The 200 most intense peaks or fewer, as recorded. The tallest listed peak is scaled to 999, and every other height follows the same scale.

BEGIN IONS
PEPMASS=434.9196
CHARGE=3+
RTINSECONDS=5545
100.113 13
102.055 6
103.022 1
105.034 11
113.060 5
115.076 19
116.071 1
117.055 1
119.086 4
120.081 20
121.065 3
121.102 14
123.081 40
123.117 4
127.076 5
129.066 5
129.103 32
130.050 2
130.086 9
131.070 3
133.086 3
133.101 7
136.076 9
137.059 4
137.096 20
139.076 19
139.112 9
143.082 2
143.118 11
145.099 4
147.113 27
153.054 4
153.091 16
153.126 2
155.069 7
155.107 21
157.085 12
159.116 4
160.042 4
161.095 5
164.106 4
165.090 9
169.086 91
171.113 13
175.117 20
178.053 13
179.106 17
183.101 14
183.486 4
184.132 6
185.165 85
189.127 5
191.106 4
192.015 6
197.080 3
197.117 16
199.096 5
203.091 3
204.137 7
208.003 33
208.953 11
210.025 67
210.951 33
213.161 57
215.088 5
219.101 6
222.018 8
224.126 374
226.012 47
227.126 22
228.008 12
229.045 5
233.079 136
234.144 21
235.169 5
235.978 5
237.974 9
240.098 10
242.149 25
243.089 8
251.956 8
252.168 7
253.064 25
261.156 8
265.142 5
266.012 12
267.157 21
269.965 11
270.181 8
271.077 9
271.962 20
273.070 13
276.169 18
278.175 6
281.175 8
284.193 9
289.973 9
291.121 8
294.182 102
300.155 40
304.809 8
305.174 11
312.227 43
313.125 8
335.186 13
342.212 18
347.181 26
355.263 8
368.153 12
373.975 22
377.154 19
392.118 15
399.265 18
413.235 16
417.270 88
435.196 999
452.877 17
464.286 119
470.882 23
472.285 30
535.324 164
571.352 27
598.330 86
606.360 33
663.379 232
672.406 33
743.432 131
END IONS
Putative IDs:
  VLVAEQGAAGLFK | 0.99
Modifications: none | Molecular formula: C60H99N15O17 | Calculated mass: 1301.7343 Da | Matched intensity: 24% | Cleavages seen: 9 of 12 | Protein match: CR057 protein (CHLRE_03g172300v5, Q84X74) | Species: Chlamydomonas reinhardtii | Order taken from the database: V1-L2, A4-Q6
Ion assignments:
102.055  Imm-E
120.081  Imm-F
129.103  y1-H2O
130.086  y1-NH3
147.113  y1
185.165  a2
204.137  y3(2+)
213.161  b2
242.149  int. AGL
276.169  y2-H2O
294.182  y2
300.155  int. VAE
312.227  b3
464.286  y4
535.324  y5
606.360  y6
663.379  y7

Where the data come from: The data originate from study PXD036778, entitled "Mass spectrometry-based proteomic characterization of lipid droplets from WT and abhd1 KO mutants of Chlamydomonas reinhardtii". Material from Chlamydomonas reinhardtii was analysed. Conditions of this sample: material: isolated lipid droplets; treatment: nitrogen starvation; genotype: wild type. For digestion, trypsin was used. Acquisition instrument: Q Exactive HF.